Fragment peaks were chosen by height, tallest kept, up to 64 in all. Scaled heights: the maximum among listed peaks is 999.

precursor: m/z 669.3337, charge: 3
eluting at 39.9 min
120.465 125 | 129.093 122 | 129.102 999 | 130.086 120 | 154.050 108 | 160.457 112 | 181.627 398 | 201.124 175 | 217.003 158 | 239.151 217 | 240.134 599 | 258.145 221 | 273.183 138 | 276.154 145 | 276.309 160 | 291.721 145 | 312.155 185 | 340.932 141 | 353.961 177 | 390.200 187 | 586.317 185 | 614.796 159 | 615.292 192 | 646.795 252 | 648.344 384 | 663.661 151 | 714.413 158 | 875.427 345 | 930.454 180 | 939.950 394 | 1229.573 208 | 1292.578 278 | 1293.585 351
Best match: KETVQKPWEEM[Oxidation]TLNEK
Certainty: 0.90
Chemical formula: C87H140N22O30S | Error: -1.7 ppm | Bonds covered: 6 of 15 | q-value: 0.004 | Neutral mass: 2004.979 Da | Order not fixed by the main ion series: K1-E2, T3-Q5, P7-L13
Annotation: [(129.102, "y1-H2O"), (240.134, "b2-H2O"), (1293.585, "y10 iso1"), (1292.578, "y10"), (646.795, "y10²⁺"), (258.145, "b2"), (615.292, "y10-CH4SO²⁺ iso1"), (390.200, "y3"), (586.317, "b5"), (930.454, "b15²⁺"), (614.796, "y10-CH4SO²⁺"), (714.413, "b6"), (663.661, "parent-NH3³⁺"), (276.154, "y2"), (130.086, "y1-NH3")]

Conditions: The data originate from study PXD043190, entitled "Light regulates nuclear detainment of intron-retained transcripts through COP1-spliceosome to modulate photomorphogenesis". The sample is from Arabidopsis thaliana. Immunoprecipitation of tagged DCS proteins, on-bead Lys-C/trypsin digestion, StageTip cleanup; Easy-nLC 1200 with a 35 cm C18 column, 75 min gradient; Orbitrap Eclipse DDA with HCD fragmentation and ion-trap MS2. Sample details: genotype: DCS1 overexpression (YFP tag); treatment: immunoprecipitation bait DCS1 (YFP tag). Proteins were cut into peptides with trypsin. Fragmentation | HCD.